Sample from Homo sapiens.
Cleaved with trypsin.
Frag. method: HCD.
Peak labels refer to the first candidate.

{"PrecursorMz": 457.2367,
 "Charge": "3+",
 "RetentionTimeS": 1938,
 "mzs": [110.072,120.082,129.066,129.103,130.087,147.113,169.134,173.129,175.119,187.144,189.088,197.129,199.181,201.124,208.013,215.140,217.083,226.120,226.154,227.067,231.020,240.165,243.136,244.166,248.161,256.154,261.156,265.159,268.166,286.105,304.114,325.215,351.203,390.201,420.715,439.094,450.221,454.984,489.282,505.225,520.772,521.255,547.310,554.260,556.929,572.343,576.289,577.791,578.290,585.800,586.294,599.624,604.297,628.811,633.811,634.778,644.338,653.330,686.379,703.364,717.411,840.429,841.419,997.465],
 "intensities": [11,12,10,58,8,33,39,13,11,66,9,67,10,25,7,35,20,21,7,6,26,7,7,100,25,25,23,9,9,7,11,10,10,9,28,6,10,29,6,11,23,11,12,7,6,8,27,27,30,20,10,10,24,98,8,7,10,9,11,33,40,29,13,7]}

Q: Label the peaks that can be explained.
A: 628.811: y11++, 129.103: y1-H2O, 703.364: y6, 147.113: y1, 840.429: y7, 420.715: y7++, 576.289: y10-H2O++, 201.124: b2, 604.297: y5, 520.772: y9++, 261.156: y2, 173.129: a2, 110.072: imm. H, 505.225: y4, 304.114: internal-SES, 586.294: y5-H2O, 390.201: y3, 130.087: y1-NH3, 286.105: internal-SES-H2O

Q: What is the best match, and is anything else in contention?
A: LSESLHVVDENK, probability 99%

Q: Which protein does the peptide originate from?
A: Biorientation of chromosomes in cell division protein 1-like 1 (BOD1L1, Q8NFC6), residues 634 to 645.

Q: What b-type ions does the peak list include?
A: b2.